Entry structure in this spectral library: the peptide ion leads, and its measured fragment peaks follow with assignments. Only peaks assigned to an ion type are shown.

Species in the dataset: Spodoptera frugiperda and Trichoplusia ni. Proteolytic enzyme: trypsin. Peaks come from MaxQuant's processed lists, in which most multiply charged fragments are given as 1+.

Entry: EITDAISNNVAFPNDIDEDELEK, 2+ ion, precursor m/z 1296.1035
'288.118' '0.250' [internal TDA]
'326.169' '0.088' [b3-H2O]
'327.129' '0.159' [internal PND]
'389.239' '0.083' [y3]
'401.203' '0.146' [internal ITDA]
'415.192' '0.098' [internal SNNV]
'440.215' '0.088' [internal PNDI]
'441.198' '0.280' [b4-H2O]
'459.208' '0.085' [b4]
'502.251' '0.105' [a5]
'512.235' '0.321' [b5-H2O]
'518.282' '0.124' [y4]
'530.246' '0.395' [b5]
'555.239' '0.150' [internal PNDID]
'625.321' '0.092' [b6-H2O]
'633.311' '0.138' [y5]
'643.332' '0.101' [b6]
'684.278' '0.080' [internal PNDIDE]
'744.341' '0.063' [y6-H2O]
'762.350' '0.211' [y6]
'877.377' '0.238' [y7]
'941.423' '0.066' [b9-NH3]
'958.443' '0.047' [b9]
'990.461' '0.148' [y8]
'1105.487' '0.077' [y9]
'1219.532' '0.062' [y10]
'1298.565' '0.121' [y11-H2O]
'1316.584' '1.000' [y11]
'1463.653' '0.299' [y12]
'1534.690' '0.294' [y13]
'1633.757' '0.054' [y14]
Confidence in the match: firm, 99%

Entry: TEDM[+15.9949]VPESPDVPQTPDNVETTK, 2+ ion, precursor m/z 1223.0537
'147.113' '0.035' [y1]
'213.087' '0.060' [b2-H2O]
'226.119' '0.034' [internal PQ]
'227.103' '0.087' [internal PE]
'231.097' '0.051' [b2]
'248.160' '0.040' [y2]
'263.070' '0.295' [internal DM[+15.9949]]
'300.119' '0.043' [internal SPD]
'312.155' '0.052' [internal PDV]
'314.134' '0.207' [internal PES]
'327.166' '0.049' [internal PQT]
'328.114' '0.037' [b3-H2O]
'346.125' '0.285' [b3]
'349.208' '0.072' [y3]
'362.138' '0.088' [internal DM[+15.9949]V]
'374.101' '0.074' [internal EDM[+15.9949]-H2O]
'392.112' '0.046' [internal EDM[+15.9949]]
'399.188' '0.035' [internal SPDV]
'475.149' '0.082' [b4-H2O]
'478.251' '0.091' [y4]
'493.159' '0.414' [b4]
'526.215' '0.140' [internal PESPD]
'528.230' '0.187' [b5-CH4SO]
'539.249' '0.034' [internal PQTPD]
'564.233' '0.215' [a5]
'574.219' '0.103' [b5-H2O]
'592.228' '0.141' [b5]
'625.283' '0.185' [b6-CH4SO]
'691.364' '0.142' [y6]
'885.427' '0.046' [y8-H2O]
'903.442' '0.462' [y8]
'905.360' '0.040' [b8]
'1004.487' '0.136' [y9]
'1211.593' '0.059' [y11-H2O]
'1212.583' '0.072' [y11-NH3]
'1229.600' '1.000' [y11]
'1328.670' '0.137' [y12]
'1540.750' '0.186' [y14]
'1627.778' '0.057' [y15]
'1835.867' '0.036' [y17-H2O]
'1853.878' '0.225' [y17]
Confidence in the match: firm, 99%

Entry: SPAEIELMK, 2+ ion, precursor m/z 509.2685
'129.102' '0.502' [y1-H2O]
'130.086' '0.364' [y1-NH3]
'147.113' '0.567' [y1]
'157.097' '1.000' [a2]
'185.092' '0.541' [b2]
'238.119' '0.102' [b3-H2O]
'256.129' '0.186' [b3]
'278.153' '0.348' [y2]
'298.140' '0.207' [internal PAE]
'314.173' '0.149' [internal AEI]
'356.218' '0.140' [internal IEL]
'372.176' '0.166' [internal EIE]
'391.237' '0.257' [y3]
'443.214' '0.296' [internal AEIE]
'520.280' '0.209' [y4]
'540.266' '0.119' [internal PAEIE]
'633.364' '0.260' [y5]
'653.350' '0.080' [internal PAEIEL]
'744.398' '0.078' [y6-H2O]
'762.406' '0.369' [y6]
'833.442' '0.722' [y7]
'930.497' '0.431' [y8]
Confidence in the match: firm, 99%

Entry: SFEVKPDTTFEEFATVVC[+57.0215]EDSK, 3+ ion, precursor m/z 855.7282
'120.081' '1.000' [imm F]
'129.102' '0.210' [y1-H2O]
'147.113' '0.062' [y1]
'191.118' '0.116' [internal FA-CO]
'201.124' '0.057' [internal TV]
'207.113' '0.331' [a2]
'219.113' '0.169' [internal FA]
'234.145' '0.139' [y2]
'235.108' '0.203' [b2]
'249.124' '0.069' [internal TF]
'259.091' '0.072' [internal EE]
'260.107' '0.055' [internal VC[+57.0215]]
'277.119' '0.120' [internal FE]
'349.172' '0.092' [y3]
'364.150' '0.222' [b3]
'405.108' '0.078' [internal C[+57.0215]ED]
'406.162' '0.054' [internal FEE]
'463.219' '0.093' [b4]
'478.215' '0.087' [y4]
'638.244' '0.314' [y5]
'737.312' '0.443' [y6]
'836.381' '0.171' [y7]
'937.428' '0.261' [y8]
'987.477' '0.081' [b9-H2O]
'990.452' '0.050' [y9-H2O]
'1005.488' '0.117' [b9]
'1008.466' '0.174' [y9]
'1152.556' '0.063' [b10]
'1155.534' '0.071' [y10]
'1281.600' '0.065' [b11]
'1410.643' '0.183' [b12]
Confidence in the match: firm, 99%

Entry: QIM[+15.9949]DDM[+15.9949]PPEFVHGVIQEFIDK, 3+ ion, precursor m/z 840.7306
'110.072' '0.577' [imm H]
'120.081' '0.737' [imm F]
'129.102' '0.395' [y1-H2O]
'130.086' '0.281' [y1-NH3]
'147.113' '0.548' [y1]
'214.155' '0.627' [a2]
'224.140' '0.141' [b2-H2O]
'227.102' '0.088' [internal PE]
'242.150' '0.229' [b2]
'244.130' '0.091' [y2-H2O]
'258.109' '0.103' [internal QE]
'262.140' '0.637' [y2]
'263.070' '0.198' [internal M[+15.9949]D]
'324.155' '0.198' [internal PPE]
'325.188' '0.089' [b3-CH4SO]
'372.159' '0.560' [b3-NH3]
'375.224' '0.209' [y3]
'378.097' '0.309' [internal M[+15.9949]DD]
'522.292' '0.193' [y4]
'570.293' '0.099' [internal PPEFV]
'601.230' '0.135' [b5-H2O]
'602.216' '0.208' [b5-NH3]
'651.334' '0.106' [y5]
'707.350' '0.126' [internal PPEFVH]
'748.260' '0.119' [b6-H2O]
'892.480' '0.097' [y7]
'1048.570' '0.503' [y9]
'1185.631' '0.575' [y10]
'1284.683' '0.109' [y11]
'1657.860' '0.332' [y14]
'1754.910' '1.000' [y15]
'1837.938' '0.087' [y16-CH4SO]
Confidence in the match: firm, 99%